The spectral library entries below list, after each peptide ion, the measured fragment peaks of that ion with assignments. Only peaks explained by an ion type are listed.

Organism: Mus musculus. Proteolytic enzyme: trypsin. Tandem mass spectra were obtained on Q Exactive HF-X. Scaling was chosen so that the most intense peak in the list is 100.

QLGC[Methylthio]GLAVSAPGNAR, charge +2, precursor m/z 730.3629
175.119 Th, 19 y1
214.155 Th, 25 a2
225.124 Th, 15 b2-NH3
242.150 Th, 20 b2
488.165 Th, 35 b5-NH3
497.248 Th, 15 y5-NH3
514.275 Th, 34 y5
585.310 Th, 21 y6
672.343 Th, 76 y7
771.410 Th, 80 y8
842.448 Th, 100 y9
1012.552 Th, 16 y11
1218.569 Th, 75 y13
Posterior probability: 0.99

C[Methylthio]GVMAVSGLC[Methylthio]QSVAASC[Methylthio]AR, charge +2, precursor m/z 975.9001
104.053 Th, 8 immonium M
175.119 Th, 12 y1
203.085 Th, 10 int(MA)
207.026 Th, 4 b2
278.064 Th, 4 int(C[Methylthio]Q)
278.099 Th, 4 a3
302.152 Th, 6 int(VMA)
306.094 Th, 27 b3
359.173 Th, 4 int(GVMA)
437.136 Th, 6 b4
480.177 Th, 17 a5
482.183 Th, 7 y4
508.173 Th, 18 b5
553.223 Th, 10 y5
624.259 Th, 12 y6
723.327 Th, 4 y7
810.361 Th, 10 y8
938.421 Th, 5 y9
1087.414 Th, 31 y10
1200.501 Th, 10 y11
1257.522 Th, 42 y12
1344.552 Th, 100 y13
1443.619 Th, 42 y14
1514.656 Th, 17 y15
Posterior probability: 0.99